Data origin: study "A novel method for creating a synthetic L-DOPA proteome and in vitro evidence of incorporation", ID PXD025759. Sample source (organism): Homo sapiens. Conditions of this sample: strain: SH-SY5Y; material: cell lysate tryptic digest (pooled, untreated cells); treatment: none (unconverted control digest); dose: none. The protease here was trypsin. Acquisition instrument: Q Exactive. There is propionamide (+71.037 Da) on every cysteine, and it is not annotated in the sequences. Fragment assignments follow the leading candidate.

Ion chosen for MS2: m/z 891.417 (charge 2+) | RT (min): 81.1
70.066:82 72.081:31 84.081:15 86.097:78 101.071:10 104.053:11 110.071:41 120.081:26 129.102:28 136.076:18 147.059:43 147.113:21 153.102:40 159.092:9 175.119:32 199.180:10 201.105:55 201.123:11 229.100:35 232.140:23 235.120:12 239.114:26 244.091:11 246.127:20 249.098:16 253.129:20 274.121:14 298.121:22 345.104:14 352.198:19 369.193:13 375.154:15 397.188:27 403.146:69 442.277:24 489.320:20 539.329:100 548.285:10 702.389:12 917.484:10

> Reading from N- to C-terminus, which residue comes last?
Arginine, symbol R.

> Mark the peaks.
mz,ion
70.066,immonium P
72.081,immonium V
86.097,immonium L/I
101.071,immonium Q
104.053,immonium M
120.081,immonium F
136.076,immonium Y
175.119,y1
201.105,a2
229.100,b2
232.140,y2
246.127,internal CV-CO
274.121,internal CV
375.154,a3
403.146,b3
442.277,y4
539.329,y5
702.389,y6
917.484,y8

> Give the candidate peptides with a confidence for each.
PMCVESFSQYPPLGR 0.99

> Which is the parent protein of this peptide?
Elongation factor 1-alpha 2 (EEF1A2, Q05639), residues 409 to 423.

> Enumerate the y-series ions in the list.
y1, y2, y4, y5, y6 and y8.

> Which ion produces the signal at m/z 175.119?
m/z 175.119 corresponds to y1, i.e. the last residue (R), charge 1+.